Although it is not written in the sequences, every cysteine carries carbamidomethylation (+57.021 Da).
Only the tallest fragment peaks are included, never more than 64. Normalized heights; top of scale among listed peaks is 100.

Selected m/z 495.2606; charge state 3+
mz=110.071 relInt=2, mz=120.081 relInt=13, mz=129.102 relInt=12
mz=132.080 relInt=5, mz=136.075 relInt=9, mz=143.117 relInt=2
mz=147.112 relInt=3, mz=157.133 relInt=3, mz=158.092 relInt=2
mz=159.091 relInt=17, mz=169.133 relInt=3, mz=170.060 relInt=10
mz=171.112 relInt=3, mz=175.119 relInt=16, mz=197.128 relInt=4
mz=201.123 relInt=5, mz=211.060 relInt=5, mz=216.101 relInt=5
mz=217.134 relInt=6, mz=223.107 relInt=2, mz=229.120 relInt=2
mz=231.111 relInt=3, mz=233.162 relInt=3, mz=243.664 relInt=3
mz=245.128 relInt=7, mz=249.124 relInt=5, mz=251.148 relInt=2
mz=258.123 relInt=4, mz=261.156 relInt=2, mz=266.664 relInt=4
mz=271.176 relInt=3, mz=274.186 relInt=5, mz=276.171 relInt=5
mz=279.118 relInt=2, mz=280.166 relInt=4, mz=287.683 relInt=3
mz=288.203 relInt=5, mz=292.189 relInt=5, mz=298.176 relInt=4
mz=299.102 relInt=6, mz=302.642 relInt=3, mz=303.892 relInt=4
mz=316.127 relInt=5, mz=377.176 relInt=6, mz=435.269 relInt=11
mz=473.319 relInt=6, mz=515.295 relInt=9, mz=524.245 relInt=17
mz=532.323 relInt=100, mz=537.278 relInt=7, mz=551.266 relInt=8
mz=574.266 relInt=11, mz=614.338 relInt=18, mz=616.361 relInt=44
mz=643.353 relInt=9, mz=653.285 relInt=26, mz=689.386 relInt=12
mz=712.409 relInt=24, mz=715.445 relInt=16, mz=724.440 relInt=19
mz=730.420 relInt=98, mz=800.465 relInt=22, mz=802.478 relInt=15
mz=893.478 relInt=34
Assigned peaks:
- y1 +R, 175.119
- y2 +I, 288.203
- y3 +F, 435.269
- y4 +P, 532.323
- y4^2, 266.664
- y6 +PT, 730.420
- y7 +Y, 893.478
- b2 +WE, 316.127
- y1-17, 158.092
- y2-17, 271.176
- y4-17, 515.295
- y6-18, 712.409
- b4-17, 574.266
- int. PF-28, 217.134
- int. FI-28, 233.162
- int. PF, 245.128
- int. FI, 261.156
- int. FK, 276.171
- imm. F, 120.081
- imm. Y, 136.075
- imm. W, 159.091
Interpretation: WEFKYPTPFIR
How sure: 0.99
Theoretical neutral mass: 1482.7660 Da
Intensity explained: 53%
From protein: proline--tRNA ligase (PPAR00522_LOCUS13605, A0A7S0V630)
Residues: 199-209
Precursor neutral mass: 1482.760 Da

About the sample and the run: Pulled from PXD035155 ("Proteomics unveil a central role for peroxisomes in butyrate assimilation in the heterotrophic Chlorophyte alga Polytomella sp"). In terms of species, the sample is from Polytomella sp. SAG 198.80. Conditions of this sample: strain: SAG 198.80; material: cells; medium: HBP medium with butyrate (1 gC/L); time: exponential growth phase. Protein digestion was performed with trypsin. Acquisition instrument: Q Exactive HF.